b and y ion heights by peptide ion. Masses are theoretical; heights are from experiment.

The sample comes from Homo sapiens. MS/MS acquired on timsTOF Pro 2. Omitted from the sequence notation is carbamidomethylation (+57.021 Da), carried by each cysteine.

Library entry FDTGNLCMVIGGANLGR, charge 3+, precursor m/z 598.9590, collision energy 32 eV
{459.267, 20} y4
{530.305, 44} y5
{574.289, 64} y11(2+)
{587.326, 10} y6
{644.347, 100} y7
{648.299, 24} b6
{757.432, 42} y8
{808.329, 24} b7
{856.500, 47} y9
{987.540, 11} y10
{1038.438, 23} b9
{1147.571, 24} y11
{1151.522, 11} b10
{1260.655, 46} y12

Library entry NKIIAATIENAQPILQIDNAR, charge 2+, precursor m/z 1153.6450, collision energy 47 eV
{356.229, 21} b3
{360.199, 41} y3
{469.313, 26} b4
{475.226, 11} y4
{540.350, 100} b5
{588.310, 40} y5
{611.388, 26} b6
{712.435, 54} b7
{716.369, 50} y6
{825.519, 13} b8
{829.453, 10} y7
{1039.589, 27} y9
{1068.605, 10} b10
{1139.642, 10} b11
{1167.648, 31} y10
{1238.685, 68} y11
{1267.700, 10} b12
{1352.728, 50} y12
{1590.921, 12} b15
{1594.855, 25} y14
{1695.902, 50} y15

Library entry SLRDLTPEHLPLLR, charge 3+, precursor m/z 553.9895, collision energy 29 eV
{249.674, 29} y4(2+)
{343.695, 31} b6(2+)
{374.745, 15} y6(2+)
{401.287, 37} y3
{456.743, 30} b8(2+)
{472.251, 6} b4
{487.793, 15} y8(2+)
{498.340, 100} y4
{525.272, 33} b9(2+)
{538.317, 5} y9(2+)
{581.814, 13} b10(2+)
{585.336, 22} b5
{611.424, 27} y5
{686.383, 45} b6
{686.883, 19} b12(2+)
{743.425, 24} b13(2+)
{748.483, 5} y6
{877.525, 25} y7
{912.479, 11} b8
{1049.537, 14} b9

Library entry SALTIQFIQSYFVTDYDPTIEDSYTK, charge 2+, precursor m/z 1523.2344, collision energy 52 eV
{498.256, 89} y4
{613.283, 50} y5
{742.325, 20} y6
{761.419, 55} b7
{855.409, 20} y7
{874.503, 100} b8
{1002.562, 21} b9
{1053.510, 57} y9
{1089.594, 18} b10
{1168.537, 46} y10
{1331.600, 55} y11
{1446.627, 89} y12
{1498.794, 61} b13
{1547.675, 57} y13

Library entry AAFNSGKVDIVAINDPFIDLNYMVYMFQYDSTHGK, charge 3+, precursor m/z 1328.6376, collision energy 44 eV
{442.241, 29} y4
{644.300, 100} y6
{676.341, 29} b7
{807.363, 35} y7
{936.996, 32} b18(2+)
{1102.589, 29} b11
{1189.605, 96} b22(2+)
{1235.066, 49} y20(2+)
{1286.710, 44} b13
{1292.580, 16} y21(2+)
{1304.659, 64} b24(2+)
{1606.703, 18} y13

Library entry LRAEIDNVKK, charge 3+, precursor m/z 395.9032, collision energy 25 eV
{270.192, 14} b2
{275.208, 60} y2
{341.230, 37} b3
{374.276, 40} y3
{458.759, 26} y8(2+)
{470.272, 100} b4
{488.319, 6} y4
{583.356, 29} b5
{603.346, 22} y5
{698.383, 57} b6
{812.426, 6} b7

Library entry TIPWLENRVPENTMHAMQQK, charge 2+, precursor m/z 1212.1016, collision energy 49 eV
{605.308, 100} y5
{742.366, 36} y6
{1217.540, 47} y10
{1335.706, 17} b11
{1681.837, 83} b14

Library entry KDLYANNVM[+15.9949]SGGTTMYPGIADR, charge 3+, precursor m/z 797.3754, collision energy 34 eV
{290.146, 4} y2
{314.674, 13} y6(2+)
{357.213, 11} b3
{361.183, 4} y3
{396.206, 8} y7(2+)
{410.203, 2} b7(2+)
{459.738, 9} b8(2+)
{461.726, 9} y8(2+)
{474.267, 7} y4
{512.250, 7} y9(2+)
{520.277, 12} b4
{531.289, 12} y5
{533.255, 5} b9(2+)
{562.774, 7} y10(2+)
{576.771, 16} b10(2+)
{591.285, 5} y11(2+)
{591.314, 15} b5
{605.282, 12} b11(2+)
{619.795, 3} y12(2+)
{628.341, 100} y6
{633.793, 5} b12(2+)
{663.311, 11} y13(2+)
{684.317, 2} b13(2+)
{705.357, 3} b6
{734.840, 14} b14(2+)
{736.829, 8} y14(2+)
{786.363, 6} y15(2+)
{791.405, 18} y7
{800.361, 9} b15(2+)
{819.400, 9} b7
{881.892, 13} b16(2+)
{918.468, 6} b8
{922.445, 7} y8
{930.419, 6} b17(2+)
{1023.493, 8} y9
{1065.503, 10} b9
{1124.541, 3} y10
{1152.535, 2} b10
{1181.562, 4} y11
{1209.557, 2} b11
{1238.583, 2} y12
{1266.578, 7} b12
{1325.615, 8} y13
{1367.626, 2} b13
{1599.714, 6} b15

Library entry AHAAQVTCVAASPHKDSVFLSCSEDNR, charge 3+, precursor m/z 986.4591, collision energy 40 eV
{280.140, 78} b3
{289.162, 66} y2
{351.178, 100} b4
{479.236, 14} b5
{578.305, 54} b6
{679.352, 24} b7
{765.386, 15} b15(2+)
{867.326, 22} y7
{915.949, 54} b18(2+)
{989.484, 45} b19(2+)
{1010.463, 39} y18(2+)
{1046.026, 66} b20(2+)
{1080.526, 12} b11
{1127.479, 12} y9
{1190.536, 51} y21(2+)
{1264.610, 13} b13
{1304.100, 15} y23(2+)
{1313.579, 82} y11
{1339.619, 57} y24(2+)
{1375.137, 33} y25(2+)

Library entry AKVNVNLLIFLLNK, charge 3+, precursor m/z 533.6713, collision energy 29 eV
{261.156, 28} y2
{299.208, 42} b3
{374.240, 46} y3
{374.242, 20} y6(2+)
{487.324, 7} y4
{487.326, 37} y8(2+)
{512.319, 28} b5
{626.362, 13} b6
{634.392, 100} y5
{739.446, 37} b7
{747.476, 21} y6
{852.530, 32} b8
{860.560, 19} y7
{965.614, 23} b9

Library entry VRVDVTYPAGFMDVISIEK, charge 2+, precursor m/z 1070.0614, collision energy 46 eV
{276.155, 12} y2
{389.239, 39} y3
{470.272, 34} b4
{476.271, 29} y4
{569.341, 88} b5
{589.356, 100} y5
{670.388, 24} b6
{688.424, 11} y6
{803.451, 28} y7
{1058.563, 51} b10
{1306.671, 40} y12
{1451.699, 46} b13
{1663.851, 24} b15
{1669.851, 11} y15

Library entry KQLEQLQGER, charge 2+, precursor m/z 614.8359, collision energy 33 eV
{257.161, 8} b2
{361.183, 47} y3
{370.245, 46} b3
{489.242, 100} y4
{602.326, 23} y5
{627.346, 8} b5
{730.384, 19} y6
{859.427, 45} y7
{972.511, 30} y8
{1100.569, 35} y9

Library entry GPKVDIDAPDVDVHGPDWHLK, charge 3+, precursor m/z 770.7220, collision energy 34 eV
{260.197, 11} y2
{363.195, 45} b7(2+)
{382.245, 100} b4
{397.256, 21} y3
{398.211, 21} y6(2+)
{426.722, 36} y7(2+)
{447.240, 58} b9(2+)
{495.251, 61} y8(2+)
{497.272, 41} b5
{544.785, 36} y9(2+)
{554.288, 43} b11(2+)
{583.335, 22} y4
{602.299, 37} y10(2+)
{610.356, 39} b6
{611.801, 38} b12(2+)
{651.833, 9} y11(2+)
{725.383, 23} b7
{729.865, 85} b14(2+)
{757.873, 18} y13(2+)
{758.376, 9} b15(2+)
{793.392, 36} y14(2+)
{795.415, 37} y6
{796.420, 21} b8
{850.905, 25} y15(2+)
{852.436, 35} y7
{864.415, 22} b17(2+)
{907.447, 33} y16(2+)
{964.961, 41} y17(2+)
{989.495, 48} y8
{1008.500, 45} b10
{1014.495, 24} y18(2+)
{1025.984, 10} b19(2+)
{1078.542, 37} y19(2+)
{1203.591, 20} y10
{1222.595, 21} b12
{1458.722, 9} b14